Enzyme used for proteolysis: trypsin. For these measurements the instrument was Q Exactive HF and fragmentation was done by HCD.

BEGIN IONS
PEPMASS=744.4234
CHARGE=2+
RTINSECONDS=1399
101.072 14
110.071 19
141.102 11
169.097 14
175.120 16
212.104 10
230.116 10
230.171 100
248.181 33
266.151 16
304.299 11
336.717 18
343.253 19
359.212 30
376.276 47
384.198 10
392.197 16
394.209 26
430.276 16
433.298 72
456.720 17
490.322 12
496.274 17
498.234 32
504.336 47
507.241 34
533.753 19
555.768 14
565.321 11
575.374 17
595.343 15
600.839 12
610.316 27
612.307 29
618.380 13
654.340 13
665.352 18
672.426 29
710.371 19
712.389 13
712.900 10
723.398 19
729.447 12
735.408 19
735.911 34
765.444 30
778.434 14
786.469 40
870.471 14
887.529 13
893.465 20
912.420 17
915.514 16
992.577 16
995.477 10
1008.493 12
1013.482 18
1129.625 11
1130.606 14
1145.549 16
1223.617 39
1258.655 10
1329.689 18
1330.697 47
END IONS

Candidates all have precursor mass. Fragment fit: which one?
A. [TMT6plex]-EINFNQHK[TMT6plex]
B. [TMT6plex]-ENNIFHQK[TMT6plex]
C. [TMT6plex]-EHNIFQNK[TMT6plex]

Result: C, [TMT6plex]-EHNIFQNK[TMT6plex]. Matches (b and y ions) = 4 for A, 5 for B and 12 for C.

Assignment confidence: confident
Assigned peaks: imm Q (101.072); imm H (110.071); cleaved tag (230.171); b1 (359.212); y1 (376.276); y2 (490.322); b2 (496.274); y7 2+ (565.321); b3 (610.316); y3 (618.380); b4 (723.398); precursor-H2O 2+ (735.408); precursor-NH3 2+ (735.911); y4 (765.444); b5 (870.471); y6 (992.577); y7 (1129.625)
Looks chimeric with: [TMT6plex]-TEGHEETPLPPAQSQTQEGGPAAGK[TMT6plex] (4+), giving y2 (433.298); y3 (504.336); y4 (575.374); b4 (654.340); y5 (672.426); y6 (729.447); y7 (786.469); y8 (915.514); b7 (1013.482); b9 (1223.617)